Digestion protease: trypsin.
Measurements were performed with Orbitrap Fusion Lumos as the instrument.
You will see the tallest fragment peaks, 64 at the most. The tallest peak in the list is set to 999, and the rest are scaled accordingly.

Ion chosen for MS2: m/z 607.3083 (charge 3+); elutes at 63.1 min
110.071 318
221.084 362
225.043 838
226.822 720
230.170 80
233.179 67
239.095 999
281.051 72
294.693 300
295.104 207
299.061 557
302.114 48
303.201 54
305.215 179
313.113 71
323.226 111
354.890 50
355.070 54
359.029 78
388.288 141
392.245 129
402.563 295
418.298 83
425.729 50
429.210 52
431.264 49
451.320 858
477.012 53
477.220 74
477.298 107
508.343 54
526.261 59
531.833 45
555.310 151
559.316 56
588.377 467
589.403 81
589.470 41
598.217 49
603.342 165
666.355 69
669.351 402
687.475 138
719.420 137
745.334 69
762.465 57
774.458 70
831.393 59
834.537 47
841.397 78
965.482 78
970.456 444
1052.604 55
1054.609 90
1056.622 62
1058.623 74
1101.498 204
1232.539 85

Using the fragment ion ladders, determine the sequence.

The precursor at m/z 607.3083, charge 3+, has a neutral mass of 1818.903 Da.

For the y series, read from the C-terminus and start from water plus a proton (19.018):
y1 451.320: +432.302 = K(+304.21)
y2 588.377: +137.057 = H
y3 719.420: +131.043 = M
y5 965.482: +246.062 = possibly D + M (order not shown)
Intact peptide (MH+) less the final y ion: 854.43 = residues left unassigned

b ladder, starting at 1.007 for a proton, read from the N-terminus:
b1 392.245: +391.238 = S with the terminal +304.21
b2 555.310: +163.065 = Y
b3 669.351: +114.041 = N
b5 970.456: +301.105 = possibly D + W (order not shown)
b6 1101.498: +131.042 = M
b7 1232.539: +131.041 = M
From: last b ion; to: whole peptide (MH+ - H2O); difference: 569.36 = possibly H + K(+304.21) (order not shown)

b 669.351 plus y 965.482 differs from the neutral mass plus two protons by 186.08 = W
b 970.456 plus y 965.482 differs from the neutral mass plus two protons by 115.02 = D

The matching peptide is (tmtpro)-SYNWDMMHK(tmtpro); 1818.904 Da is its calculated mass.

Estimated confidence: 99%
Peak identities:
y1 451.32
y2 588.38
b5 970.46
b3 669.35
immonium H 110.07
y2(2+) 294.69
b6 1101.50
whole tag 305.22
b2 555.31
y3 719.42
b1 392.25
b7 1232.54
y5 965.48
y4(2+) 425.73